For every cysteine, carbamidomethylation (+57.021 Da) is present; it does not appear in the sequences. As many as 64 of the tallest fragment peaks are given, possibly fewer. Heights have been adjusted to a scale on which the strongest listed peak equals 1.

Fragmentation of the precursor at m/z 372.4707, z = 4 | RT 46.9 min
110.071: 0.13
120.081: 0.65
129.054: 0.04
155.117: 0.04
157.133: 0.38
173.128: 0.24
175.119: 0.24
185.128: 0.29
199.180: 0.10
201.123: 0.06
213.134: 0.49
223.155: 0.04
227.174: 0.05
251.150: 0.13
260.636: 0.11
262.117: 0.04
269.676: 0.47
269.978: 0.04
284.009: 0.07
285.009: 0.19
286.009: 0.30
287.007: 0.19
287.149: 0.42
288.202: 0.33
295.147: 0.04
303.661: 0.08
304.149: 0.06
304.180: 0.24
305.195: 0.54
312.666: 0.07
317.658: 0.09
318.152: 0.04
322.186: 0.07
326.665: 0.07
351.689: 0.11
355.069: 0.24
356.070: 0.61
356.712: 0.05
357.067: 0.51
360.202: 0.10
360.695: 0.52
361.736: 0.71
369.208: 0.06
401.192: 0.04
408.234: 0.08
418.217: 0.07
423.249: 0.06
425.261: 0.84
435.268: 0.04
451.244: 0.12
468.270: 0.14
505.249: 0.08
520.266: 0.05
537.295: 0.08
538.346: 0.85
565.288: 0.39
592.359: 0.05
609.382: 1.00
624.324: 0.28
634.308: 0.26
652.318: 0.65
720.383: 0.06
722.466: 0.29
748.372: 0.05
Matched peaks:
| m/z | ion |
|---|---|
| 110.071 | H immonium |
| 120.081 | F immonium |
| 157.133 | int. LA-CO |
| 173.128 | int. SI-CO |
| 175.119 | y1 |
| 185.128 | int. LA |
| 199.180 | int. IL-CO |
| 201.123 | int. SI |
| 213.134 | y3^2 |
| 223.155 | int. LH-CO |
| 227.174 | int. IL |
| 251.150 | int. LH |
| 262.117 | int. FN |
| 269.676 | y4^2 |
| 287.149 | b2-NH3 |
| 288.202 | y2 |
| 304.180 | b2 |
| 305.195 | y5^2 |
| 317.658 | b5-H2O^2 |
| 318.152 | b5-NH3^2 |
| 322.186 | int. ALH |
| 326.665 | b5^2 |
| 361.736 | y6^2 |
| 408.234 | y3-NH3 |
| 418.217 | int. RFN |
| 423.249 | a3 |
| 425.261 | y3 |
| 435.268 | int. LALH |
| 451.244 | b3 |
| 505.249 | int. RFNS |
| 537.295 | a4 |
| 538.346 | y4 |
| 565.288 | b4 |
| 609.382 | y5 |
| 624.324 | a5 |
| 634.308 | b5-H2O |
| 652.318 | b5 |
| 722.466 | y6 |
| 748.372 | b6-NH3 |
Best hit: FRFNSILALHLR 0.99
Mods: none
Calculated mass: 1485.8569 Da
Mass error: -2.1 ppm
Bonds covered: 10 of 11
Stretches of unproven order: F1-R2

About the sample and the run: The sample analysed here came from Homo sapiens. Protease used: trypsin. Fragmented by HCD.